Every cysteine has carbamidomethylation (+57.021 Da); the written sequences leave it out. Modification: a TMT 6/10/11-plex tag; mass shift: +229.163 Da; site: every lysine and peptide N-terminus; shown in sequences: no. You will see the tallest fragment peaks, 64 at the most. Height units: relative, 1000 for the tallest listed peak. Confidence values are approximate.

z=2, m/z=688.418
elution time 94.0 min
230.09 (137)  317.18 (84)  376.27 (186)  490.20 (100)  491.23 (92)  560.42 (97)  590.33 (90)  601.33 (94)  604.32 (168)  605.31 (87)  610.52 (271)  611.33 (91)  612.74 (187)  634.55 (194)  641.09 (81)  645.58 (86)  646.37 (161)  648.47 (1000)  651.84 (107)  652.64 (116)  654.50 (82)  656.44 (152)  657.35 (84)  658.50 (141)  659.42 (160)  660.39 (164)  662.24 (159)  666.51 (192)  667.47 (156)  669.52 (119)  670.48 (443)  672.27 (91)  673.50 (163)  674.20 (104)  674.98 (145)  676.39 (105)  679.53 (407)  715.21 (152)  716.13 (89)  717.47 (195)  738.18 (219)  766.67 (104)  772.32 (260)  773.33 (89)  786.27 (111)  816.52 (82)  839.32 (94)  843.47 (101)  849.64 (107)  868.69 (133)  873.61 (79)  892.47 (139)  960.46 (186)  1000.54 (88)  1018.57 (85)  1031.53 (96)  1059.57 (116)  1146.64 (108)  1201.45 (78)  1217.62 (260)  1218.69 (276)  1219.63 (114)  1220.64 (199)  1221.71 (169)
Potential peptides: {"SVSGVLNGGK": "very strong"}
Elemental formula: C54[13C]8H108N14[15N]2O18 | Calculated mass: 1374.8237 Da | Matched intensity: 20% | Taxon: Mus musculus | Measured neutral mass: 1374.821 Da | Order taken from the database: none
Annotation: 376.27 (y1), 490.20 (y3), 604.32 (y4), 717.47 (y5), 816.52 (y6), 873.61 (y7), 960.46 (y8), 1059.57 (y9), 317.18 (b1), 560.42 (b4), 659.42 (b5), 1000.54 (b9), 679.53 (prec-H2O^2), 605.31 (y4+i)

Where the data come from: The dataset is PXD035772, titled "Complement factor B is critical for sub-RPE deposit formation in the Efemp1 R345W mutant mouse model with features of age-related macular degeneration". Taxon: Mus musculus. The study tests whether alternative complement pathway factor B (Cfb) is needed for sub-RPE deposit formation in Efemp1 R345W knock-in mice, a model with features of age-related macular degeneration. Eye proteomes from aged mice of different genotypes were compared by TMT11 multiplexed quantitative proteomics. All runs are fractions of one pooled labelled sample. The protease used was trypsin. Peptides were fragmented with CID and the spectra were recorded on Orbitrap Fusion Lumos. Fragment tolerance: 0.5 m/z.